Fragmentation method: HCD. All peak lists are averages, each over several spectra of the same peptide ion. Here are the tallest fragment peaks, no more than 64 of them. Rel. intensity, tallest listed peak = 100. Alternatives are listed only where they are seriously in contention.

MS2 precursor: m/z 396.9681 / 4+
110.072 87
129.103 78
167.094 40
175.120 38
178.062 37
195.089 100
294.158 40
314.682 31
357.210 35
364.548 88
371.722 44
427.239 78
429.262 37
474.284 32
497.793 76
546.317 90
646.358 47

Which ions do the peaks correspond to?
mz,ion
175.120,y1
474.284,y3
429.262,y6^2+
497.793,y7^2+
546.317,y8^2+
364.548,y8^3+
646.358,y10^2+
195.089,b2
294.158,b3
167.094,a2
110.072,imm. H

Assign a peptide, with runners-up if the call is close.
#1 GHVAEPHRQVWIR 99%

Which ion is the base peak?
Peak m/z 195.089 -> b2: the first 2 residues (GH), charge 1+.

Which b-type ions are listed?
b2 and b3.